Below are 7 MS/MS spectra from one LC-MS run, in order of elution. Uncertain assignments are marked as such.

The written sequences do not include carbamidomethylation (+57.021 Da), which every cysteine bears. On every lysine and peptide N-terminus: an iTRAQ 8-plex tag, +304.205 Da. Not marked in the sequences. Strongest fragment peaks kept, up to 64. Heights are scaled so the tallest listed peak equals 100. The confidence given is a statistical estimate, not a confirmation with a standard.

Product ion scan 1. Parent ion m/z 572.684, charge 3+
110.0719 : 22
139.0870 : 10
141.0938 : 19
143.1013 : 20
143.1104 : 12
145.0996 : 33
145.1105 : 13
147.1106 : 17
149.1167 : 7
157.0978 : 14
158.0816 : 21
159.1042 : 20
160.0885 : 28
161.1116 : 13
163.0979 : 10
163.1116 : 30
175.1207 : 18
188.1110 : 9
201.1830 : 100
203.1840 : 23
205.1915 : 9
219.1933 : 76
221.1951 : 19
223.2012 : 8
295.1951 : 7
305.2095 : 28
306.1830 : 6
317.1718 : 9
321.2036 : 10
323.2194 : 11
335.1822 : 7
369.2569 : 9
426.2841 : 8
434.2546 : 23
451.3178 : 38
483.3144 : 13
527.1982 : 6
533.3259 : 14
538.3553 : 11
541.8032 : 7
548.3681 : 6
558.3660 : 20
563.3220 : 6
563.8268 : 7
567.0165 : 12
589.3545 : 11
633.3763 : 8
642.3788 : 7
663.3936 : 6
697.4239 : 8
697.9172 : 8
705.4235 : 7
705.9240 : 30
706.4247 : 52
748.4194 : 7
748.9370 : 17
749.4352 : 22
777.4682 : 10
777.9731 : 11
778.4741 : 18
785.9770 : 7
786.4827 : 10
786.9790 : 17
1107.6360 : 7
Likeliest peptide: none found

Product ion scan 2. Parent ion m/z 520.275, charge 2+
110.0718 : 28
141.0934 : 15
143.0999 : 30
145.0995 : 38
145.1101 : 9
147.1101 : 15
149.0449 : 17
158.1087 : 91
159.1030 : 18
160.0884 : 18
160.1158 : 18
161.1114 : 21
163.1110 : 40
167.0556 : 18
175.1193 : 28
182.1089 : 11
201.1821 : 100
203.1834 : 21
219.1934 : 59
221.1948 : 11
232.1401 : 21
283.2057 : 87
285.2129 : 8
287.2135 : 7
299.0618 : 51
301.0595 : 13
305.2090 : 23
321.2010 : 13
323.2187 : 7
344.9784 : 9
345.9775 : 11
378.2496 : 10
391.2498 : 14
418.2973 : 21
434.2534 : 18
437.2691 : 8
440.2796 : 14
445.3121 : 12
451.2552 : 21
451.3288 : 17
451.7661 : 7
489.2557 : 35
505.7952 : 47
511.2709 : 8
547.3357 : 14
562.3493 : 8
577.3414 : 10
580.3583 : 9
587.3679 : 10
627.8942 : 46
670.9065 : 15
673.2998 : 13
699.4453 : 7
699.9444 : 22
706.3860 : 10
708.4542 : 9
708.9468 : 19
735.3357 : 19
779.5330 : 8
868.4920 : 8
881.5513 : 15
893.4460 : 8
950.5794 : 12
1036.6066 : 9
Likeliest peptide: not identified

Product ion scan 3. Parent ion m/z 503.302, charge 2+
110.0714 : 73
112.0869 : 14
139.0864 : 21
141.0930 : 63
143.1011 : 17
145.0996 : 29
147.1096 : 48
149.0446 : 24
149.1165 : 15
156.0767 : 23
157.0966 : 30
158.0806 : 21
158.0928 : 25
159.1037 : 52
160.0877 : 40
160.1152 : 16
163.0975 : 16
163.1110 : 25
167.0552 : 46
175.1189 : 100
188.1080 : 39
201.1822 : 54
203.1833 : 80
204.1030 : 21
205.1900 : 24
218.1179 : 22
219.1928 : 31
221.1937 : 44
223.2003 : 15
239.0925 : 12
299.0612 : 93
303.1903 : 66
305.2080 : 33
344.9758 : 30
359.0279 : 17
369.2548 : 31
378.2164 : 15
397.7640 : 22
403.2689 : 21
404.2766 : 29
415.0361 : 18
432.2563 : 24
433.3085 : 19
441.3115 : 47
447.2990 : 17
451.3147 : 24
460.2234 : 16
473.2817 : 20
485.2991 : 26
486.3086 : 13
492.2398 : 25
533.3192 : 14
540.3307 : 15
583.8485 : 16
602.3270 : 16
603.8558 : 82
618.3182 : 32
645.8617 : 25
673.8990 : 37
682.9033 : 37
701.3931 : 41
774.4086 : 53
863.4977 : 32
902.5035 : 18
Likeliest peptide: not identified

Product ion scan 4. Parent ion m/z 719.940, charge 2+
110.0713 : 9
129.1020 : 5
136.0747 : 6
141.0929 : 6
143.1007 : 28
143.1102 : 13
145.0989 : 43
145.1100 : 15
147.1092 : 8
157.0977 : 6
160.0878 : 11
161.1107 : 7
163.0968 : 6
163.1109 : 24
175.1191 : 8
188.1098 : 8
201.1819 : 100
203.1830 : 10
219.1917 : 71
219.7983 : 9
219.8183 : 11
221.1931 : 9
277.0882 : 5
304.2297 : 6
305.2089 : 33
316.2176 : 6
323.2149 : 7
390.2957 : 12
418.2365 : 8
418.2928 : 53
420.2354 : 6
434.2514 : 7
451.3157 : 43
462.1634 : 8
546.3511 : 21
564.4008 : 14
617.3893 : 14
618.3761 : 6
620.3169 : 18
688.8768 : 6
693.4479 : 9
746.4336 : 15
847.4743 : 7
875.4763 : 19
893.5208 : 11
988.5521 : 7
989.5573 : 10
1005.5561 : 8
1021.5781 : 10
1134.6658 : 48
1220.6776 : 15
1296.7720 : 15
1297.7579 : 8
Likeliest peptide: LQAEELK - more likely than not
Marked peaks:
- 451.3157: y1
- 564.4008: y2
- 693.4479: y3
- 893.5208: y5
- 1021.5781: y6
- 418.2928: b1
- 546.3511: b2
- 617.3893: b3
- 746.4336: b4
- 875.4763: b5
- 988.5521: b6
- 390.2957: a1
- 847.4743: a5
- 305.2089: cleaved tag

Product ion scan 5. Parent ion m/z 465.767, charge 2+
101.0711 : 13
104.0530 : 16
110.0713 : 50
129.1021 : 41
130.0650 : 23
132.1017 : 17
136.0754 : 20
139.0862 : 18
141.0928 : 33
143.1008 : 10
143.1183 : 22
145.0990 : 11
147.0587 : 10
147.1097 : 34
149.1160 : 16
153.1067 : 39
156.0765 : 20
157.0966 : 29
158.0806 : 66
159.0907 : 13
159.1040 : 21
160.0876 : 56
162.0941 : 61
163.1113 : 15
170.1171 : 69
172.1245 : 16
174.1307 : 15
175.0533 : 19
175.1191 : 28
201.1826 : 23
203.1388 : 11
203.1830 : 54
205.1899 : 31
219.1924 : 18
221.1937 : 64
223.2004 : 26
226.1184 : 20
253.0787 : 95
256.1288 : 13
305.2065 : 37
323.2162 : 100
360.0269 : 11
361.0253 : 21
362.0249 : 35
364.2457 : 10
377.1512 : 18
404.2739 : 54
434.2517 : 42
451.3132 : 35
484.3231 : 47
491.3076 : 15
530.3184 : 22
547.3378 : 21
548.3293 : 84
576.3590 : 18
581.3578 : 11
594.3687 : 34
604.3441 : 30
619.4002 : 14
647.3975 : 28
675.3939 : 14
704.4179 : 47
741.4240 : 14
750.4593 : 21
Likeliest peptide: unassigned

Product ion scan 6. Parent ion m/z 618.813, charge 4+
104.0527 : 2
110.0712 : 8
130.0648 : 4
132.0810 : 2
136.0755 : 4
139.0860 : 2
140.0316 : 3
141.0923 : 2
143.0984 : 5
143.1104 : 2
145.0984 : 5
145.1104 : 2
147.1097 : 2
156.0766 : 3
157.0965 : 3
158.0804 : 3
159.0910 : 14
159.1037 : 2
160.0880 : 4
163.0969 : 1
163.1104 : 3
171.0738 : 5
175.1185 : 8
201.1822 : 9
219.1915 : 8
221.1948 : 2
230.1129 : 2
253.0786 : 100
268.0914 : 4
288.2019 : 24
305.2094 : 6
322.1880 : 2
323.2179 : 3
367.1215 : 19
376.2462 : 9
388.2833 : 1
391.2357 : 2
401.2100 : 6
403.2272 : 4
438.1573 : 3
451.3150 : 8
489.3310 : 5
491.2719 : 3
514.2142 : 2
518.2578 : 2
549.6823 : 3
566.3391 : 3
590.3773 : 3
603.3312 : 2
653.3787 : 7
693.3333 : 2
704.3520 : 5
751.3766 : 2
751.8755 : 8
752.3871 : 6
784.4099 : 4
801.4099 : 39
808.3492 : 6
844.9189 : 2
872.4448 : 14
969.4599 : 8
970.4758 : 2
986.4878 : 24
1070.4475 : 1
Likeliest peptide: ADSDDFDKWMSDK - almost certain
Elemental formula: C87[13C]21H166N25[15N]3O35S
Monoisotopic mass: 2471.2407 Da
Protein's organism: Penaeus vannamei
Marked peaks:
- 451.3150: y1
- 566.3391: y2
- 784.4099: y4
- 376.2462: b1
- 491.2719: b2
- 693.3333: b4
- 808.3492: b5
- 1070.4475: b7
- 751.8755: b8^2+
- 844.9189: b9^2+
- 104.0527: imm(M)
- 159.0910: imm(W)
- 305.2094: cleaved tag

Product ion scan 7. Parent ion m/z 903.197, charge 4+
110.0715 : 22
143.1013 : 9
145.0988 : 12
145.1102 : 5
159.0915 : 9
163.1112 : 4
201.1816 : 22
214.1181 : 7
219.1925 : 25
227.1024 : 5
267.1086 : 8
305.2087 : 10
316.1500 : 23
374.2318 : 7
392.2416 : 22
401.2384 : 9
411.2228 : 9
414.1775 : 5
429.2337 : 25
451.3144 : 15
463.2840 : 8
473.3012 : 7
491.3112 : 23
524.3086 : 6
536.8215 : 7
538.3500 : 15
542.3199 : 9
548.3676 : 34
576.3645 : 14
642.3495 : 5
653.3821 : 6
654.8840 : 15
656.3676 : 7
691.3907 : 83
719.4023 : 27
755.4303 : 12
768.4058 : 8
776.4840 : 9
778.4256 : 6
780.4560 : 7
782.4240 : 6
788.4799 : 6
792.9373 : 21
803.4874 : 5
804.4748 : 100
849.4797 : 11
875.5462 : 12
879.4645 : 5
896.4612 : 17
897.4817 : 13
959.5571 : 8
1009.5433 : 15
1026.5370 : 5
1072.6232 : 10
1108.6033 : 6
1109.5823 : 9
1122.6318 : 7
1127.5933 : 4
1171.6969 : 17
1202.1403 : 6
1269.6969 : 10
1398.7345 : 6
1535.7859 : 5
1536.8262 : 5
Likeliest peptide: GSTLDTFTWNDMNEPSVFSGPEITMPK - highly likely
Elemental formula: C146[13C]14H245N37[15N]2O51S2
Monoisotopic mass: 3608.7628 Da
Protein's organism: Penaeus vannamei
Marked peaks:
- 451.3144: y1
- 548.3676: y2
- 780.4560: y4
- 755.4303: y11^2+
- 778.4256: b5
- 879.4645: b6
- 1026.5370: b7
- 1127.5933: b8
- 875.5462: y5-H2O
- 1109.5823: b8-H2O
- 159.0915: imm(W)
- 305.2087: cleaved tag
Probable second peptide in the scan: SVPTVGNLVHEFIINEDSK (3+), giving b2 491.3112, y2 538.3500, b5 788.4799, y5 896.4612, y6 1009.5433, b8 1072.6232, y7 1122.6318, b9 1171.6969, y8 1269.6969, y9 1398.7345, y10 1535.7859

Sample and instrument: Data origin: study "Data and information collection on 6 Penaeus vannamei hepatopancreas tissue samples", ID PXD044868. In terms of species, the sample is from Penaeus vannamei. Digestion: trypsin. MS used: Q Exactive HF.